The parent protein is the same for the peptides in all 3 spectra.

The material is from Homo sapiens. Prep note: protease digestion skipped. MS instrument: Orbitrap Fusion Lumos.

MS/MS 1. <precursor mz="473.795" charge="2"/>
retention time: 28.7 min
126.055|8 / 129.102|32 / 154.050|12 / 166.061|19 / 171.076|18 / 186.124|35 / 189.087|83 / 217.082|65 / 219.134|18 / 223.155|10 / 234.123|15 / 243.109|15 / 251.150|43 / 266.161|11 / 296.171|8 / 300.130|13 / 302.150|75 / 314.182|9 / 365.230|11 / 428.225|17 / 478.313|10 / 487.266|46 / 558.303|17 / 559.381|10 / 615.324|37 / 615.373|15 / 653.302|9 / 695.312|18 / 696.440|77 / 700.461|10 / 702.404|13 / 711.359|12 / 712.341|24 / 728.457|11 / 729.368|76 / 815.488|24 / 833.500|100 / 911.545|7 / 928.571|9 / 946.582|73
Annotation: y2 = 219.134 | y5 = 559.381 | y6 = 696.440 | y7 = 833.500 | b2 = 251.150 | b5 = 615.373 | b6 = 728.457 | b7 = 815.488 | a2 = 223.155 | a6 = 700.461 | parent = 946.582 | int(HKV) = 365.230 | int(HKVL) = 478.313
ID: IHHKVLSL (secure)
Apparently also in the isolation window: SENGAGKPW, charge 2, m/z 473.22; its peaks: b2 = 217.082 | y2 = 302.150 | y4 = 487.266 | y5 = 558.303 | y6 = 615.324 | y7 = 729.368

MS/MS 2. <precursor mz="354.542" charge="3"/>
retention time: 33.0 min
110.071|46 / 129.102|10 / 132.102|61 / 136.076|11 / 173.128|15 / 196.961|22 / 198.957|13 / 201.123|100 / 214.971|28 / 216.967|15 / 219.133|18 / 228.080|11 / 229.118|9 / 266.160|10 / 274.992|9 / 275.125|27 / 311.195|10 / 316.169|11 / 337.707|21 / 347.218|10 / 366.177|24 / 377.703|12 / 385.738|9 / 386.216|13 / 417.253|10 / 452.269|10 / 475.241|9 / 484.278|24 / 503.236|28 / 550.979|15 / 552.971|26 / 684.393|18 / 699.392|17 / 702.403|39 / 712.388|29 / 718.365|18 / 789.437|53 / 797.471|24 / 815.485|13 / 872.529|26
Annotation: y1 = 132.102 | y2 = 219.133 | y7(2+) = 417.253 | b2 = 229.118 | b3 = 366.177 | b4 = 503.236 | b5(2+) = 316.169 | y7-H2O = 815.485 | b6-H2O = 712.388 | a2 = 201.123 | a4 = 475.241 | immonium H = 110.071
ID: DIHHKVLSL (secure)

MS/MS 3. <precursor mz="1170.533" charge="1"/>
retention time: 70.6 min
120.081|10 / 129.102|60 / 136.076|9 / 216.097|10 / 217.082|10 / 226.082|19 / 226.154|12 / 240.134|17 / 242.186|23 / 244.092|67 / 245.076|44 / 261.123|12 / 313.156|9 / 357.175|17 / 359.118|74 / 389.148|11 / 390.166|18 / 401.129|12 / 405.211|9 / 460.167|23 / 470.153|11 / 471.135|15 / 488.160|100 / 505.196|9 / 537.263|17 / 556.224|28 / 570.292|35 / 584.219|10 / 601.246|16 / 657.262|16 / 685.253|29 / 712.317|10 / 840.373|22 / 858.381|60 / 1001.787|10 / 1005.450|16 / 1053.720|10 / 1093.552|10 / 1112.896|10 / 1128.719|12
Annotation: y2 = 313.156 | y4 = 570.292 | b2 = 245.076 | b3 = 359.118 | b4 = 488.160 | b5 = 601.246 | b7 = 858.381 | b8 = 1005.450 | b4-H2O = 470.153 | b4-NH3 = 471.135 | b5-NH3 = 584.219 | b6-NH3 = 712.317 | b7-H2O = 840.373 | a2 = 217.082 | a4 = 460.167 | int(EN-CO) = 216.097 | int(EN-H2O) = 226.082 | int(LK) = 242.186 | int(EN) = 244.092 | int(NEL) = 357.175 | int(KEF) = 405.211 | immonium F = 120.081
ID: DENELKEFF (secure)

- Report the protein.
  Ras GTPase-activating protein-binding protein 2 (G3BP2, Q9UN86).

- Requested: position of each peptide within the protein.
  DIHHKVLSL (60-68), IHHKVLSL (61-68), DENELKEFF (343-351).

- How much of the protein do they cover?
  4%, that is 18 of 482 residues.